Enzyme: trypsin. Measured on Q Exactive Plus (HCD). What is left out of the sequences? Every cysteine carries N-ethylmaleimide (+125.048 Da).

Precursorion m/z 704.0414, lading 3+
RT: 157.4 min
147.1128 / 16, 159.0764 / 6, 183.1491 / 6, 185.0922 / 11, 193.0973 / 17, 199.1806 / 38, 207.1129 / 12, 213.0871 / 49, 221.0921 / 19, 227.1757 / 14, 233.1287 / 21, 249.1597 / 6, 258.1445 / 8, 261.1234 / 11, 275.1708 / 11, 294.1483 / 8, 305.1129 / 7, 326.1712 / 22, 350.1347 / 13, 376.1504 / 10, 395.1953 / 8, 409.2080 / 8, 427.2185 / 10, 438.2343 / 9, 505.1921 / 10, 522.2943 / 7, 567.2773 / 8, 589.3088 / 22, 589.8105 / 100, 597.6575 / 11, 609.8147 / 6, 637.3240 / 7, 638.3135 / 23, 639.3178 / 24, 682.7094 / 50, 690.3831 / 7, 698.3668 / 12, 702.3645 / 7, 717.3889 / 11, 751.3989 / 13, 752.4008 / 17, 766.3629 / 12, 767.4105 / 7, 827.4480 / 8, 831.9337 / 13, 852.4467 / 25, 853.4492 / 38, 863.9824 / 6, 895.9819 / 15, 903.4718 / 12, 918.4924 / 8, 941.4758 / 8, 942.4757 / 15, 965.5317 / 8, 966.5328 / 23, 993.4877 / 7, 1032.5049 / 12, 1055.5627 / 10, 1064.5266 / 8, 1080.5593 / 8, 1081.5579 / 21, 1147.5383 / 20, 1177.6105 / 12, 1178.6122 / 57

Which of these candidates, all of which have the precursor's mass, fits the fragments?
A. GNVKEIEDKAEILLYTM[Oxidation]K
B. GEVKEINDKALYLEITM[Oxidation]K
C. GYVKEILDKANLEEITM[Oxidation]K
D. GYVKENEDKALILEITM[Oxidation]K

Best fit: C
The matched b and y ions number 3 for A, 4 for B, 13 for C and 8 for D.

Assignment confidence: 99%
Annotated peaks: 147.1128 is y1, 193.0973 is a2, 221.0921 is b2, 294.1483 is y2, 395.1953 is y3, 597.6575 is y15+++, 637.3240 is y5, 682.7094 is precursor-CH4SO+++, 690.3831 is b6, 698.3668 is precursor-NH3+++, 702.3645 is y12-NH3++, 766.3629 is y6, 767.4105 is y13++, 831.9337 is y14++, 863.9824 is y15-CH4SO++, 895.9819 is y15++, 918.4924 is b8, 993.4877 is y8, 1055.5627 is precursor++, 1064.5266 is y9